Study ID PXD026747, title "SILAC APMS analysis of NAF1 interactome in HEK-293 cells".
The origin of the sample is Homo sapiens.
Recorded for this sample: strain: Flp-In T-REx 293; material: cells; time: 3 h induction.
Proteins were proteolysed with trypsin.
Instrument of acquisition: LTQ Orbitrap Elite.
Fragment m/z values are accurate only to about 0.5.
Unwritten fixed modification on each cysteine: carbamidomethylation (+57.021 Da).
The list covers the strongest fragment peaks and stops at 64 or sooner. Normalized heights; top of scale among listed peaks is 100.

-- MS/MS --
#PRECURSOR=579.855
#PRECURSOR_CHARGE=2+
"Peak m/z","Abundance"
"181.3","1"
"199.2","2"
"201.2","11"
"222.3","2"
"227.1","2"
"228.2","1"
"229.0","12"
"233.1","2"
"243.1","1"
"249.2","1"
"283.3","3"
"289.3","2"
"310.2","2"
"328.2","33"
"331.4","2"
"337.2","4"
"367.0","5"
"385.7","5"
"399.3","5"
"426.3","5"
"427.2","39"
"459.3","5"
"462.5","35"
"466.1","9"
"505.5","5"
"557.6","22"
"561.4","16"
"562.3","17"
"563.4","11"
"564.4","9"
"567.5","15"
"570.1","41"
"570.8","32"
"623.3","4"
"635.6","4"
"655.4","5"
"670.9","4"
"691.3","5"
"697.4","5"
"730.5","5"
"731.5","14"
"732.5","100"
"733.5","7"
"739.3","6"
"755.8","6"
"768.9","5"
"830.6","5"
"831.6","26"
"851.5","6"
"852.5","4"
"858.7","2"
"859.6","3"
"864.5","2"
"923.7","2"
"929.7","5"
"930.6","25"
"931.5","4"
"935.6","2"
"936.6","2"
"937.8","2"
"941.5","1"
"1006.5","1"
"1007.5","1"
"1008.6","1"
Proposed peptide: DIVVPSLNVAK(+4)
Probability: 0.99
PTMs: a SILAC label on K11
Molecular formula: C52H87[2H]4N13O16
Share of listed intensity explained: 49%
Order taken from the database: D1-I2, P5-A10
Ions assigned: 732.5 y7; 831.6 y8; 930.6 y9; 466.1 y9 2+; 229.0 b2; 328.2 b3; 427.2 b4; 1008.6 b10; 310.2 b3-H2O; 201.2 a2; 399.3 a4; 570.8 p-H2O 2+; 733.5 y7 M+1; 931.5 y9 M+1